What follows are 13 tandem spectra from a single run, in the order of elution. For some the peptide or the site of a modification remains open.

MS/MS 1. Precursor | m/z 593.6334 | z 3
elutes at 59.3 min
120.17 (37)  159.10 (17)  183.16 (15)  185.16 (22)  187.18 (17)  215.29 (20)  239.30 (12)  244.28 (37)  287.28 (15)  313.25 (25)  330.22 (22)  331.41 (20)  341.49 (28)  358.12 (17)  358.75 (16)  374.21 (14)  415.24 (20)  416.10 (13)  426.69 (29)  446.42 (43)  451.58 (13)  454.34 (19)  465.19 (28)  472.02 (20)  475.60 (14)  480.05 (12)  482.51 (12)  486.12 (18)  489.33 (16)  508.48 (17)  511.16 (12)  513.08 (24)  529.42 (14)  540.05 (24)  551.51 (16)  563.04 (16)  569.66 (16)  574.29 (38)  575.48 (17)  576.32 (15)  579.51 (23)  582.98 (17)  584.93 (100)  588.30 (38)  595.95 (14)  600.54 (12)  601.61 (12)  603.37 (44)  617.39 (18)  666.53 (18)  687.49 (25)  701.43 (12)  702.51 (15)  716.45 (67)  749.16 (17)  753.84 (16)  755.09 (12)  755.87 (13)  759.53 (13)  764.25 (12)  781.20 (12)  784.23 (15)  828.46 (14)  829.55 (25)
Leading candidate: no peptide assigned
Measured neutral mass: 1777.878 Da

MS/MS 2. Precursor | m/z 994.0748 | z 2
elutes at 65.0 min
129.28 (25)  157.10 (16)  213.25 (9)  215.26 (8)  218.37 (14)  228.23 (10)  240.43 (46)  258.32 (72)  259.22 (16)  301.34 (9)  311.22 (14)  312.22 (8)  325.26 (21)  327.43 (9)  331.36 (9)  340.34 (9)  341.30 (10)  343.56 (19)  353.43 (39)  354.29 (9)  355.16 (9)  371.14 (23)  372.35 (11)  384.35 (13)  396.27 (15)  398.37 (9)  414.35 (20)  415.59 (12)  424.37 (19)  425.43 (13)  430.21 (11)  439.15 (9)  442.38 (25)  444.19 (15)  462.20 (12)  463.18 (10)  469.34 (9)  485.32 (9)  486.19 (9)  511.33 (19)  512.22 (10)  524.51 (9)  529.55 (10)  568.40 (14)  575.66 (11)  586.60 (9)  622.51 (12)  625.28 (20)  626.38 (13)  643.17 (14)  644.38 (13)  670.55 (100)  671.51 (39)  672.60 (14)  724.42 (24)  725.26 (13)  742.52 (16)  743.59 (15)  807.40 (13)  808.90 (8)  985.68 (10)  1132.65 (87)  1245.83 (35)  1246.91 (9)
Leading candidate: GVTIASGGVLPN[Deamidated]IHPELLAK
How sure: 85%
Alternative assignments: another sequence or form (15%)
Backbone bonds with an ion: 13 of 19 | Measured neutral mass: 1986.135 Da | Order not shown by the fragments: G1-V2, G8-V9, P11-I13, P15-E16, A19-K20
Labelled peaks: 129.28 is a2 or y1-H2O, 157.10 is b2, 218.37 is y2, 258.32 is b3, 331.36 is y3, 353.43 is b4-H2O, 354.29 is b4-H2O isotope, 371.14 is b4, 414.35 is a5, 424.37 is b5-H2O, 442.38 is b5, 444.19 is y4, 511.33 is b6-H2O, 529.55 is b6, 568.40 is b7-H2O, 586.60 is b7, 670.55 is y6, 671.51 is y6 isotope, 724.42 is b9-H2O, 725.26 is b9-H2O isotope, 742.52 is b9, 807.40 is y7, 1132.65 is y10, 1245.83 is y11, 1246.91 is y11 isotope

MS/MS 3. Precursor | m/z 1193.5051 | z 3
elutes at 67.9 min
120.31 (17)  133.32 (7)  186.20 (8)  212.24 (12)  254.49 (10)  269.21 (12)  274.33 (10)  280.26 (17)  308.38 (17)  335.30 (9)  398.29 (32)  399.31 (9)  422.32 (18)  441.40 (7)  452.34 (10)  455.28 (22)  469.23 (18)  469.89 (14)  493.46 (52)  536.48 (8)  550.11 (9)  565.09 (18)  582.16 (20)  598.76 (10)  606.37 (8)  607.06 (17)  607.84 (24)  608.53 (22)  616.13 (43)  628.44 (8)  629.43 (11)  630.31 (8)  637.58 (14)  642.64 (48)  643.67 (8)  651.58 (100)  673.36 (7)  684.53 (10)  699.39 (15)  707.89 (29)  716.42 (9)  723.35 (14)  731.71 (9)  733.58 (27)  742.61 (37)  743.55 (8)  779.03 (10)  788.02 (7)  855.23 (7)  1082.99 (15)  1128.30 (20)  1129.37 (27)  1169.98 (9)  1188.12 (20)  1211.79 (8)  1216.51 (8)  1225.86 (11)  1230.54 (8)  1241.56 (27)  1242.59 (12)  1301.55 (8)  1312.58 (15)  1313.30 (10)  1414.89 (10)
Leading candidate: QTFTGHESDINAIC[Carbamidomethyl]FFPN[Deamidated]GEAIC[Carbamidomethyl]TGSDDASC[Carbamidomethyl]R
How sure: 45%
Alternative assignments: QTFTGHESDINAIC[Carbamidomethyl]FFPNGEAIC[Carbamidomethyl]TGSDDASC[Carbamidomethyl]R at M+1 (25%); another sequence or form (30%)
Deamidation and a 13C precursor both add about 1 Da.
Measured neutral mass: 3577.493 Da
Labelled peaks (top candidate): 120.31 is immonium F, 335.30 is y2, 422.32 is y3, 493.46 is y4, 565.09 is y10(2+), 608.53 is y5, 616.13 is b11(2+), 642.64 is b12-H2O(2+), 651.58 is b12(2+), 707.89 is b13(2+), 723.35 is y6, 788.02 is b14(2+), 1082.99 is y19(2+), 1128.30 is y10, 1169.98 is b21(2+), 1230.54 is b11, 1241.56 is y11, 1242.59 is y11 isotope, 1301.55 is b12, 1312.58 is y12, 1414.89 is b13

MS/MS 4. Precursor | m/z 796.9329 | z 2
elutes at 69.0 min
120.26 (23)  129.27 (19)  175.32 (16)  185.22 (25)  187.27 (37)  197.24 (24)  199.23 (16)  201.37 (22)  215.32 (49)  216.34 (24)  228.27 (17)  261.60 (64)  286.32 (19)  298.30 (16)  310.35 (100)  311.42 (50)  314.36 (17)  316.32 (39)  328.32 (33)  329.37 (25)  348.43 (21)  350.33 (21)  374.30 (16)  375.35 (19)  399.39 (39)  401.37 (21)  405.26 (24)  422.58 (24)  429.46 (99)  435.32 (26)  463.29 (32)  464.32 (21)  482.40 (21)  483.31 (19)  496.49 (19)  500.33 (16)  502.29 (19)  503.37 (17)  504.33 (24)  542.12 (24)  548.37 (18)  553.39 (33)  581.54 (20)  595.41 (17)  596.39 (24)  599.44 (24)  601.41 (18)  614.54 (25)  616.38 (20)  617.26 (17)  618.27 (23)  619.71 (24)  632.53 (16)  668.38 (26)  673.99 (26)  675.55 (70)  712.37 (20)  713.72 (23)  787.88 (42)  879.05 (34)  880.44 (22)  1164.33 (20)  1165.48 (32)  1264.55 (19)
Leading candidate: LTIVSTVGFGDQINK at M+1
How sure: 45%
Alternative assignments: LTIVSTVGFGDQ[Deamidated]INK (25%); LTIVSTVGFGDQIN[Deamidated]K (5%); another sequence or form (25%)
Measured neutral mass: 1591.851 Da (M+1 peak)
Labelled peaks (top candidate): 120.26 is immonium F, 129.27 is y1-H2O, 187.27 is a2, 197.24 is b2-H2O, 215.32 is b2, 310.35 is b3-H2O, 328.32 is b3, 374.30 is y3, 399.39 is a4, 496.49 is b5-H2O, 502.29 is y4, 599.44 is y5-H2O, 787.88 is precursor-H2O(2+), 1165.48 is y11, 1264.55 is y12

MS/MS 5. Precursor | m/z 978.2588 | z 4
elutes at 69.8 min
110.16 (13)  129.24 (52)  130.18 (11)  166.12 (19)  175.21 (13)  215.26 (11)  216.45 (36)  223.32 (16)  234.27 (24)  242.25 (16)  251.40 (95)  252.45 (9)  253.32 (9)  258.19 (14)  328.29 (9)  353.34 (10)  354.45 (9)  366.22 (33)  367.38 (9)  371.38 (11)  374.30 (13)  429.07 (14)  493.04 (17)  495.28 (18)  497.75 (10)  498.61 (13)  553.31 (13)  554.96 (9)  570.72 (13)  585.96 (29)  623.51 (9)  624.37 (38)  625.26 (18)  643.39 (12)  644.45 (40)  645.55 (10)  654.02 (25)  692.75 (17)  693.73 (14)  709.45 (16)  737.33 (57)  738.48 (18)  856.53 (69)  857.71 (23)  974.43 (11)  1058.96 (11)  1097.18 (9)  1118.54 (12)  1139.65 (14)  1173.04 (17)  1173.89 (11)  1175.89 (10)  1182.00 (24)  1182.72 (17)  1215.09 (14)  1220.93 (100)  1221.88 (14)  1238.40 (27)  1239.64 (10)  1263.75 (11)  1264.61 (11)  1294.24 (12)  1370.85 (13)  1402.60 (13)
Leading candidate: LHDEEIQELQAQIQEQHVQIDVDVSKPDLTAALR at M+1
How sure: 55%
Alternative assignments: LHDEEIQELQAQIQEQ[Deamidated]HVQIDVDVSKPDLTAALR (10%); LHDEEIQELQAQIQEQHVQ[Deamidated]IDVDVSKPDLTAALR (5%); LHDEEIQELQAQIQ[Deamidated]EQHVQIDVDVSKPDLTAALR (5%); another sequence or form (25%)
Measured neutral mass: 3909.006 Da (M+1 peak)
Labelled peaks (top candidate): 110.16 is immonium H, 175.21 is y1, 366.22 is b3, 367.38 is b3 isotope, 493.04 is y9(2+), 495.28 is b4, 497.75 is b8(2+), 585.96 is y11(2+), 624.37 is b5, 625.26 is b5 isotope, 643.39 is y12(2+), 644.45 is y6, 645.55 is y6 isotope, 737.33 is b6, 738.48 is b6 isotope, 856.53 is y8, 857.71 is y8 isotope, 1182.00 is y21(2+) or y31(3+), 1238.40 is y22(2+)

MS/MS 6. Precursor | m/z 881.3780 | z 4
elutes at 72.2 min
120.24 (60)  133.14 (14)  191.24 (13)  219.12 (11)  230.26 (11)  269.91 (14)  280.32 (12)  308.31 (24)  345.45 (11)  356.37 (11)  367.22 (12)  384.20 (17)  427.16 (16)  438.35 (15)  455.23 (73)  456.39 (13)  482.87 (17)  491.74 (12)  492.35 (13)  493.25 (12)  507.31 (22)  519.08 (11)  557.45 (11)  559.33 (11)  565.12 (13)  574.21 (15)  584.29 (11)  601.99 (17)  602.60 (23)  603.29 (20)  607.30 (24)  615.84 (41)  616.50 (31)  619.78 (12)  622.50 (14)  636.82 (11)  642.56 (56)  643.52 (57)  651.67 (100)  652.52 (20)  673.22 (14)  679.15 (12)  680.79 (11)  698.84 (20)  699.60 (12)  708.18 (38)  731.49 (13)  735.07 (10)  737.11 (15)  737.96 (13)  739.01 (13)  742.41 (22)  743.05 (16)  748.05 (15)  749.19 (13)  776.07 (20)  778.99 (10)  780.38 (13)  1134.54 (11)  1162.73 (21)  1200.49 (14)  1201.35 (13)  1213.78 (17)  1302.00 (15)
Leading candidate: none found
Measured neutral mass: 3521.483 Da

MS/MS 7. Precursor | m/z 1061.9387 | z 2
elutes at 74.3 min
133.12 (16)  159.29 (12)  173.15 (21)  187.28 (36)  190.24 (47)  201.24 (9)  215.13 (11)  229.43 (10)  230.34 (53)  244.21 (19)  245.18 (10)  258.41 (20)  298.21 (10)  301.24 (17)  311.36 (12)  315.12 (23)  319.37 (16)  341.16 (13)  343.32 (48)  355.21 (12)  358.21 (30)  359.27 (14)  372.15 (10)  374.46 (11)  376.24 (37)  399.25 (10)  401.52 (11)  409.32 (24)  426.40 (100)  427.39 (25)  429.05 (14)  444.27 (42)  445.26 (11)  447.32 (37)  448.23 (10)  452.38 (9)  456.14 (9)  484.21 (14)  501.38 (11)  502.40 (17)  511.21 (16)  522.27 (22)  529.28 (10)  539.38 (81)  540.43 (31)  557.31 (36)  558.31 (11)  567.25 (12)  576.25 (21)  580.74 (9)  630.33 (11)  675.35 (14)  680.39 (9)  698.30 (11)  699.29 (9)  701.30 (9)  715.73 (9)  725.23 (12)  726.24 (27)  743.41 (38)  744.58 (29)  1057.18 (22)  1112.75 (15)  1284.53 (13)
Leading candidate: DNLTLWTSDQQDEEAGEGN at M+1
How sure: 55%
Alternative assignments: DNLTLWTSDQQ[Deamidated]DEEAGEGN (15%); DNLTLWTSDQ[Deamidated]QDEEAGEGN (10%); another sequence or form (20%)
Measured neutral mass: 2121.863 Da (M+1 peak)
Labelled peaks (top candidate): 133.12 is y1, 159.29 is immonium W, 173.15 is y2-NH3, 190.24 is y2, 230.34 is b2, 301.24 is y3-H2O, 315.12 is a3, 319.37 is y3, 343.32 is b3, 358.21 is y4-H2O, 376.24 is y4, 426.40 is b4-H2O, 444.27 is b4, 445.26 is b4 isotope, 447.32 is y5, 448.23 is y5 isotope, 529.28 is a5, 539.38 is b5-H2O, 540.43 is b5-H2O isotope, 557.31 is b5, 558.31 is b5 isotope, 576.25 is y6, 743.41 is b6, 1284.53 is b11-H2O

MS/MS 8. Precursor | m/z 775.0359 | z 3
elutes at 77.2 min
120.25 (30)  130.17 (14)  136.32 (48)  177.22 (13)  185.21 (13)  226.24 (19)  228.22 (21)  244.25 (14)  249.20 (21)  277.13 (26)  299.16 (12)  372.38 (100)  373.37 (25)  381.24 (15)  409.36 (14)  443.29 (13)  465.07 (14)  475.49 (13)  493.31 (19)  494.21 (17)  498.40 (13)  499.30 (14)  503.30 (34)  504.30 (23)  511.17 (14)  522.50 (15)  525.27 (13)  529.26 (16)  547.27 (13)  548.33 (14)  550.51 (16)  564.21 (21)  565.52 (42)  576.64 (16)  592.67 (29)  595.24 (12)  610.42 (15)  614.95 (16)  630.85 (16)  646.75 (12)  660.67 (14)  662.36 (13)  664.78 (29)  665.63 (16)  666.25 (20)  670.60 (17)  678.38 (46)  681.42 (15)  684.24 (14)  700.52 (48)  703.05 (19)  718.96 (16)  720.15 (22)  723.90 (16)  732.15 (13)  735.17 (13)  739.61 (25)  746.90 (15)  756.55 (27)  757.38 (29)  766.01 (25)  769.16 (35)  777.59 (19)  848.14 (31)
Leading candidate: EFSFVQLSDAYSTGSSLMPQK at M+1
How sure: 25%
Alternative assignments: another sequence or form (75%)
Measured neutral mass: 2322.086 Da (M+1 peak)
Labelled peaks: 120.25 is immonium F, 136.32 is immonium Y, 249.20 is a2, 277.13 is b2, 372.38 is y3, 373.37 is y3 isotope, 493.31 is b4-H2O, 503.30 is y4, 511.17 is b4, 610.42 is b5, 769.16 is precursor-H2O(3+)

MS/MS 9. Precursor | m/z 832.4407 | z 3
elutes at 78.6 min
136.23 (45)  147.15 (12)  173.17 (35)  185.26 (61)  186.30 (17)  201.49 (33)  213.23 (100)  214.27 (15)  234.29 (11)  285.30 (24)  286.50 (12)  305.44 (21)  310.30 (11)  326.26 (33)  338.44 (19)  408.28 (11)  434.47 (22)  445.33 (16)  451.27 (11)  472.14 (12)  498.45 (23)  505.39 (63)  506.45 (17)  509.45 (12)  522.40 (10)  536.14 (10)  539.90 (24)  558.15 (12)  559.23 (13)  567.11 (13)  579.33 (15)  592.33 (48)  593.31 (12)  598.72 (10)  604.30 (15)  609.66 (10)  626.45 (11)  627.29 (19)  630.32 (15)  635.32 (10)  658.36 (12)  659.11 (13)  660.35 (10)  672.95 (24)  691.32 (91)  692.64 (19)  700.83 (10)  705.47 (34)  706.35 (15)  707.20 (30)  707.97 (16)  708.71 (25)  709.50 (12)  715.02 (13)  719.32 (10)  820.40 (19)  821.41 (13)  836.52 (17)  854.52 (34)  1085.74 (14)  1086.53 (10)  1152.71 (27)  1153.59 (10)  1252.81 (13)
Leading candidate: VILPVSVDEYQVGQLYSVAEASK at M+1
How sure: 75%
Alternative assignments: VILPVSVDEYQ[Deamidated]VGQLYSVAEASK (10%); another sequence or form (15%)
Measured neutral mass: 2494.300 Da (M+1 peak)
Labelled peaks (top candidate): 136.23 is immonium Y, 147.15 is y1, 185.26 is a2, 213.23 is b2, 234.29 is y2, 305.44 is y3, 326.26 is b3, 434.47 is y4, 505.39 is y5, 506.45 is y5 isotope, 522.40 is b5, 604.30 is y6, 609.66 is b6, 626.45 is y12(2+), 691.32 is y7, 700.83 is b13(2+), 708.71 is b7, 836.52 is y15(2+) or y8-H2O, 854.52 is y8, 1152.71 is y11, 1153.59 is y11 isotope

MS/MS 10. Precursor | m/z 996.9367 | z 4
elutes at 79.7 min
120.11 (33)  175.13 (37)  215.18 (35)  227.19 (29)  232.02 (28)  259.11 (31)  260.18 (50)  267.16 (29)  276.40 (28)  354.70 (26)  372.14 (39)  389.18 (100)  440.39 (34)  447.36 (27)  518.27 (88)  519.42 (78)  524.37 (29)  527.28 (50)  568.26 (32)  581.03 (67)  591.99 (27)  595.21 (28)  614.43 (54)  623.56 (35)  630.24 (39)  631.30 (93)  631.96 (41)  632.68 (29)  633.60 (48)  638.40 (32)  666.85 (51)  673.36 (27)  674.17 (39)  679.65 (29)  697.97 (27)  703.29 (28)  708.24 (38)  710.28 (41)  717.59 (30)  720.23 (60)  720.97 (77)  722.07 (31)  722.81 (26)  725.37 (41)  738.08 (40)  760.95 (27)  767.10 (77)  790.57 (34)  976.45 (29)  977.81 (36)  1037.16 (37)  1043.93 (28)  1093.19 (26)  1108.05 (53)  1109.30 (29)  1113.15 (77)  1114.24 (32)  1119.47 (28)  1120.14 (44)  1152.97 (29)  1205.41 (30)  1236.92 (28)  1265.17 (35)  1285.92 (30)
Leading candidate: C[Carbamidomethyl]VEELPEWNFDGSSTFQSEGSNSNM[Oxidation]YLHPVAMFR at M+3
How sure: 60%
Alternative assignments: C[Carbamidomethyl]VEELP[Oxidation]EWNFDGSSTFQSEGSNSNMYLHPVAMFR at M+3 (10%); C[Carbamidomethyl]VEELPEWN[Deamidated]FDGSSTFQSEGSNSNM[Oxidation]YLHPVAMFR at M+2 (5%); another sequence or form (25%)
Measured neutral mass: 3983.718 Da (M+3 peak)
Labelled peaks (top candidate): 120.11 is immonium F, 175.13 is y1, 227.19 is y3(2+), 260.18 is b2, 389.18 is b3, 518.27 is b4, 524.37 is y4, 631.30 is b5, 697.97 is y11(2+), 1113.15 is b19-H2O(2+)

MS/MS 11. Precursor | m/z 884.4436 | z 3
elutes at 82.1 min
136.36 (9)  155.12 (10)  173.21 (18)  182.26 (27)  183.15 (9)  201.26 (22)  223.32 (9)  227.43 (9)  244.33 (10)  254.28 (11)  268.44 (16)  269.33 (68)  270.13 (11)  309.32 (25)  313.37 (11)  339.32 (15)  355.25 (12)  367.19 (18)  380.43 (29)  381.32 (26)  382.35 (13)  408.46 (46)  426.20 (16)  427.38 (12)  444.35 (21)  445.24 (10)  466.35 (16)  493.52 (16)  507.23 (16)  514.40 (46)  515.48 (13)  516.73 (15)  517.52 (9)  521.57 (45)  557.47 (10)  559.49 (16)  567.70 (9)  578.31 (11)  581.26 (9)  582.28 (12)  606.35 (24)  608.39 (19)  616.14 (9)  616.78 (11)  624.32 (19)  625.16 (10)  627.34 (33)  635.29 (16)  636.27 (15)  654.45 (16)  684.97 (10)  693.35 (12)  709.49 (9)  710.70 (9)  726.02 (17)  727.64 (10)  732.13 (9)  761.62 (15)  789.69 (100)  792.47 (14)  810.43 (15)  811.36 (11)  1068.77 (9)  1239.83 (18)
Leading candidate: SLDGAPIGVVDQSPPGEGSVPGPGVISY
How sure: 90%
Backbone bonds with an ion: 7 of 27 | From protein: Band 4.1-like protein 2 (Epb41l2, O70318) | Taxon: Mus musculus | Measured neutral mass: 2650.309 Da | Order not shown by the fragments: S1-L2, D3-A5, P6-I7, G8-S13, P14-V20, P21-I26
Labelled peaks: 136.36 is immonium Y, 173.21 is a2, 182.26 is y1, 201.26 is b2, 269.33 is y2, 355.25 is b4-H2O, 444.35 is b5, 654.45 is b7, 789.69 is y8, 810.43 is b9 or b17(2+), 1239.83 is b13

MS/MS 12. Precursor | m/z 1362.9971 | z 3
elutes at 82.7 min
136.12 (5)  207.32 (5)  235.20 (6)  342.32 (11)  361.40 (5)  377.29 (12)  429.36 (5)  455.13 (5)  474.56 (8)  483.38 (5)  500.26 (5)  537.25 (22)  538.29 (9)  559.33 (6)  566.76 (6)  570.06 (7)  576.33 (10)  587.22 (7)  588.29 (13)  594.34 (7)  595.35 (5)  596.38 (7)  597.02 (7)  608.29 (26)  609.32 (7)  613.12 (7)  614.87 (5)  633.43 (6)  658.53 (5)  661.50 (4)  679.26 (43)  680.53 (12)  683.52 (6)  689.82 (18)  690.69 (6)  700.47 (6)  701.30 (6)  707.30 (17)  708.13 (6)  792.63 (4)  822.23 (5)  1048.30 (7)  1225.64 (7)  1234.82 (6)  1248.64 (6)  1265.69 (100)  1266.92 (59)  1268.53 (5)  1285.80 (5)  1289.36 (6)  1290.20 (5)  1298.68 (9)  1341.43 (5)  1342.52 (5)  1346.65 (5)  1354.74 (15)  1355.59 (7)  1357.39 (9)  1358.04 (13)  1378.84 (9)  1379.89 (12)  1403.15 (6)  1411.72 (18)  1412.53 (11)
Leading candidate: AYSGSQIDILIDQGKDDEFLSNGQLLPDNFIAAC[Carbamidomethyl]TEK at M+1
How sure: 55%
Alternative assignments: AYSGSQIDILIDQGKDDEFLSN[Deamidated]GQLLPDNFIAAC[Carbamidomethyl]TEK (30%); another sequence or form (15%)
From protein: S-formylglutathione hydrolase (Esd, Q9R0P3) | Taxon: Mus musculus | Measured neutral mass: 4085.969 Da (M+1 peak)
Labelled peaks (top candidate): 136.12 is immonium Y, 235.20 is b2, 377.29 is y3, 537.25 is y4, 538.29 is y4 isotope, 576.33 is b6-H2O, 594.34 is b6, 608.29 is y5, 609.32 is y5 isotope, 633.43 is y11(2+), 679.26 is y6, 689.82 is y12(2+), 707.30 is b7, 708.13 is b7 isotope, 822.23 is b8, 1265.69 is y11, 1354.74 is b25(2+), 1378.84 is y12

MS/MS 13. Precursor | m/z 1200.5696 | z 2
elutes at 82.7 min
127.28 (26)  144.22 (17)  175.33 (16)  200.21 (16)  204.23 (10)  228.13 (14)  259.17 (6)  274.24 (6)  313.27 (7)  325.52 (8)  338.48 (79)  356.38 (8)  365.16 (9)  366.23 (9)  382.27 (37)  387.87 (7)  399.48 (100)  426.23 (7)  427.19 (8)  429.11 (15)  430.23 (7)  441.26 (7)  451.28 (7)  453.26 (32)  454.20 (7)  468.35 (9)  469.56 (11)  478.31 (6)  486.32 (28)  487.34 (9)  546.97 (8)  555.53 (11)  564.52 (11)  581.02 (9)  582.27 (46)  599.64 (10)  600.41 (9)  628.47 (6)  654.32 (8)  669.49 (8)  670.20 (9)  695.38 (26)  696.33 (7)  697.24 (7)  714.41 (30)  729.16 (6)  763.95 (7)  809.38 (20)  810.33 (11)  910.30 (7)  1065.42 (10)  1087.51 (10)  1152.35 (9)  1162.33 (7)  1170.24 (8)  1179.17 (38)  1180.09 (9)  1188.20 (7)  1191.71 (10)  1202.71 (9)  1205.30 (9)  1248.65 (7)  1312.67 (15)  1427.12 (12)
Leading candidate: NLK[Carbamyl]SLDLFNC[Carbamidomethyl]EITNLEDYR
How sure: 90%
Backbone bonds with an ion: 11 of 18 | Measured neutral mass: 2399.125 Da | Order not shown by the fragments: N1-L2, L5-D6, L7-N9, E11-T13, D17-Y18
Labelled peaks: 175.33 is y1, 200.21 is a2, 228.13 is b2, 382.27 is b3-NH3, 399.48 is b3, 453.26 is y3, 454.20 is y3 isotope, 468.35 is b4-H2O, 486.32 is b4, 487.34 is b4 isotope, 582.27 is y4, 695.38 is y5, 714.41 is b6, 809.38 is y6, 810.33 is y6 isotope, 1191.71 is precursor-H2O(2+), 1248.65 is b10, 1312.67 is y10

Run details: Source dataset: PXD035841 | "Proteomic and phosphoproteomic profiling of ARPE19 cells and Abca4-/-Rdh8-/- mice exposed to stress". Species in the dataset: Homo sapiens and Mus musculus. Experimental condition: genotype: Abca4-/-Rdh8-/- double knockout; material: retina. Digestion was done with trypsin. MS instrument: Orbitrap Fusion Lumos | fragmentation: HCD. Expect fragment mass errors of up to 0.5 m/z.